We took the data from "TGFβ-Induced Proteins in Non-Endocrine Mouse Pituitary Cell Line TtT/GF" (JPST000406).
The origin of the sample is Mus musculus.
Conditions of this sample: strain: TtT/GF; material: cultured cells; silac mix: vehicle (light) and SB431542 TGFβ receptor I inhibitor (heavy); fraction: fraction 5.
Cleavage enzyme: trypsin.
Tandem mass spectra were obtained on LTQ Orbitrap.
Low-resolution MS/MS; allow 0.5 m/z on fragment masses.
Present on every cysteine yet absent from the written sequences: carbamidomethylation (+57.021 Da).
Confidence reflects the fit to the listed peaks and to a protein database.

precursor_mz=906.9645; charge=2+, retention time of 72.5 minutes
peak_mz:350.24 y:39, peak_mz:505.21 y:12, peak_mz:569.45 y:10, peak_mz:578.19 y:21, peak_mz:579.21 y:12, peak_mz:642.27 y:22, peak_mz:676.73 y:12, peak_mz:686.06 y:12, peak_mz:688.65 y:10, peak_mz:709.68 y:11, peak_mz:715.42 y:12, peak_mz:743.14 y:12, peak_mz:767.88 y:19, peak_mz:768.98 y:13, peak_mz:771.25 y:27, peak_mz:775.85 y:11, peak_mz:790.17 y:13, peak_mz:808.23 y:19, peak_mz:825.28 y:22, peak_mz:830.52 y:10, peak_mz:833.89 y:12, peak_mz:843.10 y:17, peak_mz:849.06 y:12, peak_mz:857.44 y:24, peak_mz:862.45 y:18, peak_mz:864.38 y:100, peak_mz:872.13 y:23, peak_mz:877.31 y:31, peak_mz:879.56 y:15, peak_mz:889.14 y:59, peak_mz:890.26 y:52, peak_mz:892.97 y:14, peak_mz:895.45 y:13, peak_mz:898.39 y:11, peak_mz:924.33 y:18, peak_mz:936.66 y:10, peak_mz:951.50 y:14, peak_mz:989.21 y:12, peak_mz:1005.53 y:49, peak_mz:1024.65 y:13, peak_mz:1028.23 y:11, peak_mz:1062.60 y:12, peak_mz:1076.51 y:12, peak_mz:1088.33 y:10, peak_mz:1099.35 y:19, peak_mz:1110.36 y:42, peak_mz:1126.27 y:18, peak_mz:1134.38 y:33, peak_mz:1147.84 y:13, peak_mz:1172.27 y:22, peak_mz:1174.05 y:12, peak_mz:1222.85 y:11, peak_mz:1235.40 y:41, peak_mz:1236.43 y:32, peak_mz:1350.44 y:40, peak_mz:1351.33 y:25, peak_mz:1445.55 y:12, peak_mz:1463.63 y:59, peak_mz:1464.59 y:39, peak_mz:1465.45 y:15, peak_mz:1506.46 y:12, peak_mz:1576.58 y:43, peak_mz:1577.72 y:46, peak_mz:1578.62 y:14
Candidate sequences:
  VHILDTESFESTFGPK(+6), probability 99%
Mods: a heavy SILAC label on K16 | Formula: C76[13C]6H123N19O27 | Intensity explained: 45% | Backbone bonds with an ion: 11 of 15 | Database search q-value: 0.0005 | Organism: Mus musculus | Neutral mass: 1811.914 Da | Stretches of unproven order: S11-F13, G14-K16
Fragment matches:
1463.63,y13
1005.53,y9
1577.72,y14 iso1
1576.58,y14
1235.40,y11
1350.44,y12
1464.59,y13 iso1
350.24,b3
1134.38,y10
1236.43,y11 iso1
877.31,b8-H2O
771.25,y7
1351.33,y12 iso1
857.44,y15++
642.27,y6
578.19,b5
808.23,b7
790.17,b7-H2O
895.45,b8
1445.55,y13-H2O
1506.46,b13